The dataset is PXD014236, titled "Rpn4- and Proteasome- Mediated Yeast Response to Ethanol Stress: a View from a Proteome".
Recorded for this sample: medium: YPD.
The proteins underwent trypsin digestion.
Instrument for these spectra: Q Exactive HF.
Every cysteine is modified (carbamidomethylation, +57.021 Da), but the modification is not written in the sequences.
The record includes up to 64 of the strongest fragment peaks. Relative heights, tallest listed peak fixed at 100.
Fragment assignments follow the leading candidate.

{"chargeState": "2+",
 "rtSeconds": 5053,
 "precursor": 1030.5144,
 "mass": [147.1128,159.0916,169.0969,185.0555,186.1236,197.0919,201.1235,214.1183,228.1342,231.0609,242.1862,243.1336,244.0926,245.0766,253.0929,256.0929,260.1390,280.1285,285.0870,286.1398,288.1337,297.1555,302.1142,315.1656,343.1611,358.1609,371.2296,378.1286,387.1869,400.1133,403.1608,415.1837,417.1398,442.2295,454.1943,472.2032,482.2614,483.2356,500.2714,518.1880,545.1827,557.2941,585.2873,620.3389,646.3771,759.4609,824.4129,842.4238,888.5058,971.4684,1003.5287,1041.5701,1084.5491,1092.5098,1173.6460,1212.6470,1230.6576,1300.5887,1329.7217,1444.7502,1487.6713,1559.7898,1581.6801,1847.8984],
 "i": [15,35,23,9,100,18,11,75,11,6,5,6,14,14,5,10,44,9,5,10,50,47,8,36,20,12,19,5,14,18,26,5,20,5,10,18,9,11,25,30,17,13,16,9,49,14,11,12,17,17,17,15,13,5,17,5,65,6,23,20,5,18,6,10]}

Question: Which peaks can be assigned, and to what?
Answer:
147.1128 → y1
159.0916 → imm W
186.1236 → a2
197.0919 → b2-NH3
201.1235 → int(VT)
214.1183 → b2
228.1342 → int(GGL)
231.0609 → int(DD)
242.1862 → y2-H2O
243.1336 → int(EI)
245.0766 → int(DE)
260.1390 → int(TW-CO)
286.1398 → int(GLD)
288.1337 → int(TW)
297.1555 → b3-H2O
302.1142 → int(WD)
315.1656 → b3
343.1611 → int(GGLD)
358.1609 → int(LDE)
371.2296 → y3-H2O
387.1869 → int(KEE)
403.1608 → int(TWD)
415.1837 → int(GLDE)
417.1398 → int(WDD)
483.2356 → b4-H2O
500.2714 → y4-H2O
518.1880 → int(TWDD)
646.3771 → y5
759.4609 → y6
888.5058 → y7
1003.5287 → y8
1173.6460 → y10
1212.6470 → y11-H2O
1230.6576 → y11
1329.7217 → y12
1444.7502 → y13
1559.7898 → y14

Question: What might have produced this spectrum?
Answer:
#1 NVTWDDVGGLDEIKEELK	99%